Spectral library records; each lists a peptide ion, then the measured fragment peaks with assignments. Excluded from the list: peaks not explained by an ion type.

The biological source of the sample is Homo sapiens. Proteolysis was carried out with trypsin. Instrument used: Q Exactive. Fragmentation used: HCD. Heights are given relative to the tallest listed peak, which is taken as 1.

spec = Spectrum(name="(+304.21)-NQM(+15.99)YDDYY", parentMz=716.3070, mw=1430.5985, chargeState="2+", peak_list=[
    (136.076, 1.00, "immonium Y"),
    (547.316, 0.32, "b2"),
    (419.258, 0.19, "b1"),
    (694.352, 0.13, "b3"),
    (251.103, 0.10, "int. YD-CO"),
    (1023.471, 0.09, "b6-CH4SO"),
    (630.353, 0.08, "b3-CH4SO"),
    (182.081, 0.06, "y1"),
    (519.321, 0.05, "a2"),
    (305.214, 0.05, "intact tag"),
    (279.098, 0.05, "int. YD"),
    (394.125, 0.04, "int. YDD"),
    (1087.470, 0.04, "b6"),
    (908.445, 0.03, "b5-CH4SO"),
    (345.145, 0.03, "y2"),
    (677.325, 0.03, "b3-NH3"),
    (391.263, 0.03, "a1"),
    (101.071, 0.03, "immonium Q"),
    (530.289, 0.02, "b2-NH3"),
    (231.061, 0.02, "int. DD"),
    (793.419, 0.01, "b4-CH4SO")
])
Confidence: 0.98

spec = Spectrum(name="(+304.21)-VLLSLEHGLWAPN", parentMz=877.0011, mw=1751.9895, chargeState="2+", peak_list=[
    (577.348, 1.00, "b8++"),
    (110.071, 0.62, "immonium H"),
    (959.608, 0.60, "b6"),
    (548.837, 0.40, "b7++"),
    (230.113, 0.39, "y2"),
    (717.482, 0.24, "b4"),
    (404.282, 0.22, "b1"),
    (633.890, 0.19, "b9++"),
    (630.450, 0.19, "b3"),
    (517.366, 0.18, "b2"),
    (195.087, 0.16, "int. HG"),
    (830.566, 0.15, "b5"),
    (699.471, 0.12, "b4-H2O"),
    (812.556, 0.11, "b5-H2O"),
    (159.091, 0.09, "immonium W"),
    (762.448, 0.08, "b11++"),
    (305.214, 0.07, "intact tag"),
    (376.287, 0.07, "a1"),
    (324.129, 0.07, "int. EHG"),
    (301.150, 0.06, "y3"),
    (568.343, 0.06, "b8-H2O++"),
    (931.614, 0.06, "a6"),
    (213.087, 0.05, "y2-NH3"),
    (267.108, 0.05, "int. EH"),
    (308.171, 0.05, "int. HGL"),
    (1153.696, 0.04, "b8"),
    (169.097, 0.04, "int. AP"),
    (102.055, 0.04, "immonium E"),
    (802.571, 0.04, "a5"),
    (539.832, 0.04, "b7-H2O++"),
    (141.102, 0.04, "int. AP-CO"),
    (249.098, 0.03, "int. EH-H2O"),
    (167.093, 0.03, "int. HG-CO"),
    (1096.669, 0.03, "b7"),
    (437.214, 0.03, "int. LEHG"),
    (726.930, 0.02, "b10++")
])
Confidence: 0.99

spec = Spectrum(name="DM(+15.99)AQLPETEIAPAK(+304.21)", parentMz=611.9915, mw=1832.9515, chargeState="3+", peak_list=[
    (619.409, 1.00, "y3"),
    (451.320, 0.65, "y1"),
    (522.357, 0.60, "y2"),
    (263.070, 0.42, "b2"),
    (575.249, 0.40, "b5"),
    (310.208, 0.40, "y3++"),
    (462.165, 0.37, "b4"),
    (310.139, 0.27, "int. PET-H2O"),
    (141.102, 0.23, "int. AP-CO"),
    (457.193, 0.20, "int. PETE"),
    (227.103, 0.20, "int. PE"),
    (334.106, 0.18, "b3"),
    (102.055, 0.17, "immonium E"),
    (690.447, 0.15, "y4"),
    (328.150, 0.14, "int. PET"),
    (231.098, 0.12, "int. ET"),
    (169.097, 0.11, "int. AP"),
    (305.214, 0.10, "intact tag"),
    (511.251, 0.09, "b5-CH4SO"),
    (570.276, 0.07, "int. PETEI"),
    (199.108, 0.07, "int. PE-CO"),
    (213.087, 0.06, "int. ET-H2O"),
    (547.254, 0.06, "a5"),
    (200.103, 0.06, "int. AQ"),
    (558.221, 0.04, "b5-NH3"),
    (347.139, 0.04, "int. M(+15.99)AQ"),
    (199.071, 0.04, "b2-CH4SO"),
    (398.168, 0.04, "b4-CH4SO"),
    (313.187, 0.04, "int. AQL"),
    (203.103, 0.03, "int. ET-CO"),
    (1031.434, 0.03, "b9")
])
Confidence: 0.99

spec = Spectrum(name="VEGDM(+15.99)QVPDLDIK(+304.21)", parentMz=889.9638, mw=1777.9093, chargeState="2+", peak_list=[
    (1004.594, 1.00, "y6"),
    (451.320, 0.77, "y1"),
    (564.404, 0.59, "y2"),
    (792.515, 0.29, "y4"),
    (276.101, 0.25, "int. M(+15.99)Q"),
    (679.431, 0.24, "y3"),
    (448.150, 0.23, "int. GDM(+15.99)Q"),
    (441.198, 0.22, "int. PDLD"),
    (320.091, 0.18, "int. GDM(+15.99)"),
    (305.214, 0.17, "intact tag"),
    (229.118, 0.15, "b2"),
    (612.262, 0.13, "b6-CH4SO"),
    (676.258, 0.12, "b6"),
    (213.087, 0.11, "int. PD"),
    (375.169, 0.10, "int. M(+15.99)QV"),
    (401.167, 0.10, "b4"),
    (263.070, 0.10, "int. DM(+15.99)"),
    (201.123, 0.09, "a2"),
    (658.248, 0.09, "b6-H2O"),
    (302.098, 0.09, "int. EGD"),
    (284.087, 0.09, "int. EGD-H2O"),
    (391.128, 0.08, "int. DM(+15.99)Q"),
    (907.541, 0.08, "y5"),
    (383.156, 0.06, "b4-H2O"),
    (548.200, 0.06, "b5"),
    (530.188, 0.06, "b5-H2O"),
    (659.236, 0.06, "b6-NH3"),
    (101.071, 0.06, "immonium Q"),
    (986.588, 0.05, "y6-H2O"),
    (102.055, 0.05, "immonium E"),
    (1103.667, 0.05, "y7"),
    (200.139, 0.05, "int. QV-CO"),
    (228.134, 0.05, "int. QV")
])
Confidence: 0.99

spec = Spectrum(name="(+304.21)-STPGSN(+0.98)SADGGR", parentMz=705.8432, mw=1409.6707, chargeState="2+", peak_list=[
    (562.258, 1.00, "y6"),
    (289.162, 0.98, "y3"),
    (493.295, 0.25, "b2"),
    (918.390, 0.23, "y10"),
    (392.246, 0.19, "b1"),
    (175.119, 0.17, "y1"),
    (158.093, 0.13, "y1-NH3"),
    (849.425, 0.13, "b6"),
    (677.285, 0.12, "y7"),
    (659.274, 0.10, "y7-H2O"),
    (272.136, 0.07, "y3-NH3"),
    (305.215, 0.06, "intact tag"),
    (112.087, 0.05, "immonium R-NH3"),
    (475.288, 0.05, "b2-H2O"),
    (1019.437, 0.05, "y11"),
    (387.162, 0.04, "y4-NH3"),
    (465.300, 0.04, "a2"),
    (545.235, 0.04, "y6-NH3"),
    (647.362, 0.04, "b4"),
    (458.195, 0.03, "y5-NH3")
])
Confidence: 0.99